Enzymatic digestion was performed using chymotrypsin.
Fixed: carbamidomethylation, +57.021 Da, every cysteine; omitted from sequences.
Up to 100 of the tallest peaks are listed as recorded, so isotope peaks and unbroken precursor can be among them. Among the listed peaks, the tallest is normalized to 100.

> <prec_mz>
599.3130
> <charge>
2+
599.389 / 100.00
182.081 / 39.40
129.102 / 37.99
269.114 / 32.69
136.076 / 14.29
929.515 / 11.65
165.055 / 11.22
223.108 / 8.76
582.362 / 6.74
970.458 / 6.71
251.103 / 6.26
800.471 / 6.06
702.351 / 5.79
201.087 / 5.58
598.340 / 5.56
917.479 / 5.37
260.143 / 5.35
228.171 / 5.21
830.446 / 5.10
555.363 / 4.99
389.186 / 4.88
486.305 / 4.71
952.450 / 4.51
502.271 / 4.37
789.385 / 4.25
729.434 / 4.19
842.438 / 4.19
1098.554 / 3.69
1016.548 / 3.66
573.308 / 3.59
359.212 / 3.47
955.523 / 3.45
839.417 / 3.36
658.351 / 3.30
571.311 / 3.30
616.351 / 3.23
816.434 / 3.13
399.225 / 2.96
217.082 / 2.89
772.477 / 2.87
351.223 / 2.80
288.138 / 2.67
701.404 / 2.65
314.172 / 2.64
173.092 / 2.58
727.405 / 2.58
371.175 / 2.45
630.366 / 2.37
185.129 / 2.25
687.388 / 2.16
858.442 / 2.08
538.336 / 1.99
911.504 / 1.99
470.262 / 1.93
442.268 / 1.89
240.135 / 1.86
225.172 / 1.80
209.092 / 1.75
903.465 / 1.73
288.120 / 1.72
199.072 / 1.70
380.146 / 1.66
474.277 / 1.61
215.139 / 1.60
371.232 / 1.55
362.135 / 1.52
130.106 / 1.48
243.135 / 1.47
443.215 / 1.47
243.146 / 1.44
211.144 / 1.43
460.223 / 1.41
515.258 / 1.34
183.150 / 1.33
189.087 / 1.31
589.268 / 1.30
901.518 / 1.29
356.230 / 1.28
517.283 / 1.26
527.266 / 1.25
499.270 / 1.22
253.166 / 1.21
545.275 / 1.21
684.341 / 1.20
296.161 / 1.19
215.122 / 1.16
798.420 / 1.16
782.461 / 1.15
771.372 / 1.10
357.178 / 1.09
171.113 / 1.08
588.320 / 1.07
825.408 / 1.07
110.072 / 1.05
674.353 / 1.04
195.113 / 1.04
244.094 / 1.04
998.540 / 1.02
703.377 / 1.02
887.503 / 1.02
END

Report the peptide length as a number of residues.
10 amino acid residues.

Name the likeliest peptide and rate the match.
VKMKEIAESY (prob. 99%)

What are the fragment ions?
immonium Y (136.076), int. AE-CO (173.092), y1+ (182.081), int. IA (185.129), int. ES-CO (189.087), int. ES-H2O (199.072), int. AE (201.087), b2-NH3+ (211.144), int. EI-CO (215.139), int. ES (217.082), b2+ (228.171), int. EI (243.135), y2-H2O+ (251.103), int. KM (260.143), y2+ (269.114), int. AES (288.120), int. EIA-H2O (296.161), int. EIA (314.172), b3+ (359.212), int. MKE-H2O (371.175), int. KEI (371.232), y3-H2O+ (380.146), int. MKE (389.186), int. KEIA (442.268), int. EIAE (443.215), int. MKEI (502.271), int. KMKE (517.283), b5+ (616.351), b6+ (729.434), a7+ (772.477), b7-H2O+ (782.461), b7+ (800.471), y7+ (839.417), a8+ (901.518), b8-H2O+ (911.504), b8+ (929.515), y8-H2O+ (952.450), y8+ (970.458), b9-H2O+ (998.540), b9+ (1016.548), y9+ (1098.554)

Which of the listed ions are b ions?
b2, b3, b5, b6, b7, b8 and b9.

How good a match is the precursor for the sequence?
Error in ppm: +0.3 (calculated m/z 599.3128).

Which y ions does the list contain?
y1, y2, y7, y8 and y9.